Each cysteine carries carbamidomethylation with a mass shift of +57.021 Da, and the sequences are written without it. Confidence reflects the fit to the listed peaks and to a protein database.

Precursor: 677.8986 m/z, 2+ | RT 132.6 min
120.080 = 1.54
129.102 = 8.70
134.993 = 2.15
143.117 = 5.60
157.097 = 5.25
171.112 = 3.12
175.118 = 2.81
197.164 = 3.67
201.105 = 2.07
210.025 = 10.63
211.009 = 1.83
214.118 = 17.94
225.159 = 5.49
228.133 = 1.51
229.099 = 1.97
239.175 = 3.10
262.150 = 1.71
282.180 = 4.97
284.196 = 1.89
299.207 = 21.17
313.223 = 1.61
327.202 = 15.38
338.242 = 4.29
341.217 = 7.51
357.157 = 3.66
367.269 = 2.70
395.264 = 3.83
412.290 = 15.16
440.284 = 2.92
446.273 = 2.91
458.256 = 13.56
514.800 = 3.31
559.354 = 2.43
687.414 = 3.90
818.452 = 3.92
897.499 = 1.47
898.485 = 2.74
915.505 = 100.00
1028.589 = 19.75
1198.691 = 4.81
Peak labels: 175.118 y1, 262.150 y2, 446.273 y4, 559.354 y5, 687.414 y6, 818.452 y7, 915.505 y8, 458.256 y8++, 1028.589 y9, 514.800 y9++, 1198.691 y11, 157.097 b2, 214.118 b3, 327.202 b4, 440.284 b5, 897.499 y8-H2O, 898.485 y8-NH3, 129.102 a2, 299.207 a4, 412.290 a5, 143.117 int GL-CO, 171.112 int GL, 201.105 int PM-CO, 229.099 int PM, 284.196 int GLL, 357.157 int PMQ
Possible peptides:
  GVGLLPMQLALSR - 0.99
Molecular formula: C60H107N17O16S; Calculated monoisotopic mass: 1353.7802 Da; Precursor error: +1.8 ppm; Intensity explained: 83%; Measured neutral mass: 1353.783 Da

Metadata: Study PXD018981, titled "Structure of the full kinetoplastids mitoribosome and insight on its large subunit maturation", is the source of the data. Species listed for the study: Leishmania tarentolae and Trypanosoma cruzi cruzi. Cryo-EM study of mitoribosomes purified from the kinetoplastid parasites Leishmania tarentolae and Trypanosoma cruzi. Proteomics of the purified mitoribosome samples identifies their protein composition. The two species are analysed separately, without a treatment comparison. Proteins were subjected to digestion with trypsin. Acquired on Q Exactive.